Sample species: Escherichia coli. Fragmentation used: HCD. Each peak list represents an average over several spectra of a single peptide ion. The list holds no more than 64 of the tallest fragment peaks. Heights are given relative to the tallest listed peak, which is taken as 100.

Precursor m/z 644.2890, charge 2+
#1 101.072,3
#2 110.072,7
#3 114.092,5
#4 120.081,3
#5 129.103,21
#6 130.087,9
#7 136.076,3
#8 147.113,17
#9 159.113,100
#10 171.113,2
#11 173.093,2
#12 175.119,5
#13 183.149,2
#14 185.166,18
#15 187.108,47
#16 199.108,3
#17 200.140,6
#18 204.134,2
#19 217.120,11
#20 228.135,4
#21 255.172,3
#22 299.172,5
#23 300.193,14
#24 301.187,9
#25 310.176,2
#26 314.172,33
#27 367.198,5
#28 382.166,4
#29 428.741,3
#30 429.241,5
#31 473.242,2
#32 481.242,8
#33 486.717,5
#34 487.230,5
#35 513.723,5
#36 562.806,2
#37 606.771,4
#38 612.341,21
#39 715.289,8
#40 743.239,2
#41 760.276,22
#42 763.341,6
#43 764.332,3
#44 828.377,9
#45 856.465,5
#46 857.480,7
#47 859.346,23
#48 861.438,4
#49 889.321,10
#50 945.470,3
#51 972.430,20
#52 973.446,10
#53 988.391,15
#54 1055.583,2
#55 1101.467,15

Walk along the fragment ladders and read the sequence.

The precursor at m/z 644.2890, charge 2+, has a neutral mass of 1286.563 Da.

y fragments, read from the C-terminus, starting with one water and one proton (19.018):
y1 147.113: +128.095 = K
y2 310.176: +163.063 = Y
y3 367.198: +57.022 = G
y4 481.242: +114.044 = N
y5 889.321: +408.079 = C(+305.07)
y6 988.391: +99.070 = V
y7 1101.467: +113.076 = L/I
Final y -> MH+: 186.10 = perhaps S + V (order unknown)

From the N-terminus, the b series, with one proton (1.007) as its origin:
b2 187.108: +186.101 = perhaps S + V (order unknown)
b3 300.193: +113.085 = L/I

So far the sequence reads [186.101 Da]LVC(+305.07)NGYK, with masses in place of the unread parts. Leu and Ile weigh the same, so both are written L.

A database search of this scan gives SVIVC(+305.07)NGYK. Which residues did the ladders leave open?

186.101 = SV (calculated 186.100)
Peptide mass: 1286.564 Da (calculated).

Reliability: 99%
Interpreted peaks:
129.103: y1-H2O
130.087: y1-NH3
136.076: immonium Y
147.113: y1
159.113: a2
187.108: b2
300.193: b3
310.176: y2
367.198: y3
481.242: y4
889.321: y5
988.391: y6
1101.467: y7